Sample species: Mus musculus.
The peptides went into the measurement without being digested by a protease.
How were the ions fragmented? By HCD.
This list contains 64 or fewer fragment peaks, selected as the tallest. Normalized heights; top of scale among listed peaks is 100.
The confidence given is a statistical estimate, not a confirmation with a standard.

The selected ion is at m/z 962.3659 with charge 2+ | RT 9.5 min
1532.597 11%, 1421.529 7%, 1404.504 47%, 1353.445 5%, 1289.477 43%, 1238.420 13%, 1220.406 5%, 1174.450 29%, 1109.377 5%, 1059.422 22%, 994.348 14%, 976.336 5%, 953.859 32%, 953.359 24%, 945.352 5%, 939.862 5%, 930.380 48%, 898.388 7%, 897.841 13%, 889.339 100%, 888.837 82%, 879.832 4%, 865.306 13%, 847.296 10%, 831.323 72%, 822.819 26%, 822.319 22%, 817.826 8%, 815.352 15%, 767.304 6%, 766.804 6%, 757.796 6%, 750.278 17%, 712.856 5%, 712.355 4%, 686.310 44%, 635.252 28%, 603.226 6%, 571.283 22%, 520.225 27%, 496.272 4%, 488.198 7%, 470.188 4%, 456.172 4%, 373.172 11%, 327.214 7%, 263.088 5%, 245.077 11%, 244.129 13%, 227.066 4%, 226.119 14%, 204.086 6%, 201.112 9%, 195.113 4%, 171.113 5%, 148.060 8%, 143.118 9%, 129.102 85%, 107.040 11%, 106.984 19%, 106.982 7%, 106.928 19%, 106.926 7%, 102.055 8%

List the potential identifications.
* AVREDDEDEDDDKEDE (confidence 99%)

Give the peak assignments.
y_1 +E 148.06, y_2 +D 263.09, y_4 +KE 520.23, y_5 +D 635.25, y_6 +D 750.28, y_7 +D 865.31, y_8 +E 994.35, y_9 +D 1109.38, y_10 +E 1238.42, y_11 +D 1353.45, b_2 +AV 171.11, b_3 +R 327.21, b_5 +ED 571.28, b_6 +D 686.31, b_7 +E 815.35, b_8 +D 930.38, b_9 +E 1059.42, b_10 +D 1174.45, b_11 +D 1289.48, b_12 +D 1404.50, b_13 +K 1532.60, b_13²⁺ 766.80, b_14²⁺ +E 831.32, b_15²⁺ +D 888.84, y_2-H2O 245.08, y_7-H2O 847.30, y_8-H2O 976.34, y_10-H2O 1220.41, b_13-H2O²⁺ 757.80, b_14-H2O²⁺ 822.32, b_15-H2O²⁺ 879.83, a_2 143.12, prec-H2O²⁺ 953.36, prec-NH3²⁺ 953.86, int. DK 244.13, int. DKE 373.17, int. DDKE 488.20, imm E 102.06, b_13²⁺ iso1 767.30, b_14-H2O²⁺ iso1 822.82, b_15²⁺ iso1 889.34

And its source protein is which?
Testican-1 (Spock1, Q62288), residues 422 to 437.

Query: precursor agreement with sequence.
The computed m/z is 962.3641; the error is therefore +1.8 ppm.